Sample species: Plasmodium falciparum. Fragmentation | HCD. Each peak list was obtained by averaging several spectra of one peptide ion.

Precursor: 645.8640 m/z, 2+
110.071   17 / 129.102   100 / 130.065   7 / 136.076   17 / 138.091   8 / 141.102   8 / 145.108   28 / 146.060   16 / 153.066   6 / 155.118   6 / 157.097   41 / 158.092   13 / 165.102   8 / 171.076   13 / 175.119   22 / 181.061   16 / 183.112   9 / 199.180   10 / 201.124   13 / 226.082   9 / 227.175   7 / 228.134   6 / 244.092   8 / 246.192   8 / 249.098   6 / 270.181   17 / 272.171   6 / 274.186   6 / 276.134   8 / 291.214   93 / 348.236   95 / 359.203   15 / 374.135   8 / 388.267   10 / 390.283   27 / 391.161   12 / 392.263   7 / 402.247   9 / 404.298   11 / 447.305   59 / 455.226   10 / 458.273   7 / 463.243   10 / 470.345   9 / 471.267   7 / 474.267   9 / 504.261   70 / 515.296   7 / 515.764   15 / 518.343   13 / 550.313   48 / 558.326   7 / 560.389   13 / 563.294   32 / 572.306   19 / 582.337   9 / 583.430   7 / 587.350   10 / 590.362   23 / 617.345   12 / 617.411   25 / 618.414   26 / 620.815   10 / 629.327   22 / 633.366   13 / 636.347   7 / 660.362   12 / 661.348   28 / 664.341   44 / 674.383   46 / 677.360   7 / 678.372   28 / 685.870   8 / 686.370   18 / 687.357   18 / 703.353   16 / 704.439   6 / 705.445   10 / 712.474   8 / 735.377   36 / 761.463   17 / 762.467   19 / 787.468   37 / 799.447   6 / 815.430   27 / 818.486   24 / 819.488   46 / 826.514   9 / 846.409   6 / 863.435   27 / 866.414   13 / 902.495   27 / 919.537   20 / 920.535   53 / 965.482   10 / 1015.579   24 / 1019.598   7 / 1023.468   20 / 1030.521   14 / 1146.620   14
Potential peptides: {"[iTRAQ4plex]-MIDISLIADR": "confident"}
Molecular formula: C53[13C]3H99N14[15N]O17S
Calculated monoisotopic mass: 1289.7135 Da
Matched intensity: 17%
Annotated peaks: b(3) 504.261 | y(6) 674.383 | y(7) 787.468 | intact tag 145.108 | y(8) 902.495 | y(9) 1015.579 | y(1) 175.119 | b(5)-H2O 686.370 | y(1)-NH3 158.092 | b(4) 617.345 | y(5) 587.350 | y(4) 474.267 | b(6)-H2O 799.447